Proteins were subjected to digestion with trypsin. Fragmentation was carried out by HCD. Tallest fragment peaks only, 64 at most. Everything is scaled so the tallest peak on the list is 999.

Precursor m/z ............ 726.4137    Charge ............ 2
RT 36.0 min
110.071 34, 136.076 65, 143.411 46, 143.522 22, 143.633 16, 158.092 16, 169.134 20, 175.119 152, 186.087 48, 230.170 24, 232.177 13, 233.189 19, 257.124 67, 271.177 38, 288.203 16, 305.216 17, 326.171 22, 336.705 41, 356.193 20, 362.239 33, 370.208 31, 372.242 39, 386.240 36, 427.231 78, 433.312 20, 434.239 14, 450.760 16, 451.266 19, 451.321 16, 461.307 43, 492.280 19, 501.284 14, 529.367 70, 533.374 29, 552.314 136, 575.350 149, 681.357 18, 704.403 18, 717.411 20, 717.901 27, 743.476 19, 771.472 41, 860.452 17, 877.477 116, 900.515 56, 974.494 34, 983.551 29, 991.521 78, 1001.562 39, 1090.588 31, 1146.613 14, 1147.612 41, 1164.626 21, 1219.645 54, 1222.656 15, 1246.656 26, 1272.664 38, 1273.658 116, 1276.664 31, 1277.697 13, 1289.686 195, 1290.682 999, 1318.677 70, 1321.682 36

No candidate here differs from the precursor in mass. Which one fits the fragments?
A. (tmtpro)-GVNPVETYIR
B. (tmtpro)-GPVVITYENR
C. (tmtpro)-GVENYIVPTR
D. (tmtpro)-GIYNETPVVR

Answer: A, (tmtpro)-GVNPVETYIR. b and y ions matched in the spectrum: 16 for A, 4 for B, 7 for C and 4 for D.

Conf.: 0.99
Annotated peaks: 136.076: immonium Y, 158.092: y1-NH3, 175.119: y1, 271.177: y2-NH3, 288.203: y2, 305.216: tag ion, 326.171: int(PVE), 362.239: b1, 433.312: a2, 434.239: y3-NH3, 451.266: y3, 461.307: b2, 552.314: y4, 575.350: b3, 681.357: y5, 717.411: precursor-H2O(2+), 717.901: precursor-NH3(2+), 743.476: a5, 771.472: b5, 860.452: y7-NH3, 877.477: y7, 900.515: b6, 974.494: y8-NH3, 983.551: b7-H2O, 991.521: y8, 1001.562: b7, 1090.588: y9, 1146.613: b8-H2O, 1147.612: b8-NH3, 1164.626: b8, 1277.697: b9